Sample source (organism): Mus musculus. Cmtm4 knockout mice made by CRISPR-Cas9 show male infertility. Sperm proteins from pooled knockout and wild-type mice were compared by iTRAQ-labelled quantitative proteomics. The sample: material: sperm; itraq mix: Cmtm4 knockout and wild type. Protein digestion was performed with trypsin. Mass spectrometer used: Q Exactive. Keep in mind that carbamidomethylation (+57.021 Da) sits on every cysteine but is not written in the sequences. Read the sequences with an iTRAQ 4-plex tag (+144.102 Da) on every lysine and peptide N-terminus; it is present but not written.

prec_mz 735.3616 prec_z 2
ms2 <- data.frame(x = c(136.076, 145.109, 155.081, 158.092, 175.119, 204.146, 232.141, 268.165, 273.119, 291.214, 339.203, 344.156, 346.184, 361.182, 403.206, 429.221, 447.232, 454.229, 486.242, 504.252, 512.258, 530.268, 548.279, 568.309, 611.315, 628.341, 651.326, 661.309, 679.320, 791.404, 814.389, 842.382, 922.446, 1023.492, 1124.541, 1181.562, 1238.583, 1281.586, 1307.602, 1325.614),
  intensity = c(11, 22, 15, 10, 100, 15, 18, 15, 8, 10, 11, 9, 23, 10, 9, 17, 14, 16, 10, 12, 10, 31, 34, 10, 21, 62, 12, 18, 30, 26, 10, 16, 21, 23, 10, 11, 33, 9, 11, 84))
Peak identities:
m/z 175.119: y1
m/z 361.182: y3
m/z 628.341: y6
m/z 791.404: y7
m/z 922.446: y8
m/z 1023.492: y9
m/z 1124.541: y10
m/z 1181.562: y11
m/z 1238.583: y12
m/z 232.141: b1
m/z 346.184: b3
m/z 447.232: b4
m/z 548.279: b5
m/z 679.320: b6
m/z 842.382: b7
m/z 158.092: y1-NH3
m/z 273.119: y2-NH3
m/z 344.156: y3-NH3
m/z 611.315: y6-NH3
m/z 429.221: b4-H2O
m/z 530.268: b5-H2O
m/z 661.309: b6-H2O
m/z 204.146: a1
m/z 651.326: a6
m/z 814.389: a7
m/z 155.081: int. PG
m/z 268.165: int. PGI
m/z 339.203: int. PGIA
m/z 454.229: int. PGIAD
m/z 136.076: imm Y
m/z 145.109: tag ion
Proposed peptide: SGGTTMYPGIADR
Assignment confidence: 50%
Next best: SGGTTMYPGLADR [50%]